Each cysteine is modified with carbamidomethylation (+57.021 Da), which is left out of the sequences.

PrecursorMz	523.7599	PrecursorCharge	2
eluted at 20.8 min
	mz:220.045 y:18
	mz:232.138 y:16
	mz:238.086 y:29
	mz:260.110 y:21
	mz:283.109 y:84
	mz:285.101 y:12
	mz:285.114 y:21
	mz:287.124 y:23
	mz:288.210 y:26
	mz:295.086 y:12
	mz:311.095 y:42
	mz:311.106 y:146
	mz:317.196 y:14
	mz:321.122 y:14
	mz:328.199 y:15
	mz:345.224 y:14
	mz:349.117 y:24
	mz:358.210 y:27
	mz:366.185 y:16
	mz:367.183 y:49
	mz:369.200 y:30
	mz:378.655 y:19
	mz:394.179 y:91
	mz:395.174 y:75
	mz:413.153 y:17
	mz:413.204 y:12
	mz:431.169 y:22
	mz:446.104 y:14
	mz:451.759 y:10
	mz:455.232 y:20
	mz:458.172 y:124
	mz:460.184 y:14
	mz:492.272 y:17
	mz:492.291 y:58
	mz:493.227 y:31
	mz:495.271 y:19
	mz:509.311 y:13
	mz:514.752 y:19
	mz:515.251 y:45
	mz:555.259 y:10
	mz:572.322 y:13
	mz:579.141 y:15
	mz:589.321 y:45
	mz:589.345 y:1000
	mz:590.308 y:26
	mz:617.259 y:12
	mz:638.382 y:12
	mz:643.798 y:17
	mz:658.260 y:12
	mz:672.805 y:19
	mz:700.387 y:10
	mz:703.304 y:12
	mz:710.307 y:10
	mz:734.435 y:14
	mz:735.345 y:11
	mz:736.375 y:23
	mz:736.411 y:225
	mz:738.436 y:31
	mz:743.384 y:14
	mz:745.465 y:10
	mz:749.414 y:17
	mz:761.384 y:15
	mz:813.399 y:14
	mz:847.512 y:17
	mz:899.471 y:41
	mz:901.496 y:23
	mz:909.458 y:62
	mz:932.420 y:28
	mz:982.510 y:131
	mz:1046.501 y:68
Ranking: {"M(ox)YFPFLGR": "very high"}
Modified residues: oxidation on M1 | Elemental formula: C51H71N11O11S | Backbone bonds with an ion: 6 of 7 | Source protein: Sterol esterase TGL1 (TGL1, P34163) | Neutral mass: 1045.505 Da | Order not fixed by the main ion series: G7-R8
Peak annotations:
y2: 232.138
y3: 345.224
y4: 492.291
y5: 589.345
y6: 736.411
y7: 899.471
b2: 311.106
b3: 458.172
y3-NH3: 328.199
y5-NH3: 572.322
a2: 283.109
precursor-H2O 2+: 514.752
precursor-NH3 2+: 515.251
precursor: 1046.501
PFL internal: 358.210
YFPF internal: 555.259

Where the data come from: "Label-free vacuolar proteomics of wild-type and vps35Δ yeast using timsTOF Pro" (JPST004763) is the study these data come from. Sample organism: Saccharomyces cerevisiae. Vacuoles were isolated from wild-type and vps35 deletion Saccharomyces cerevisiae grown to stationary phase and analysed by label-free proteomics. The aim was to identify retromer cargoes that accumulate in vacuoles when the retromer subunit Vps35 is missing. Sample details: strain: BY4741; material: isolated vacuoles; genotype: wild type; time: stationary phase. Protease used: trypsin. The instrument in this experiment was timsTOF Pro.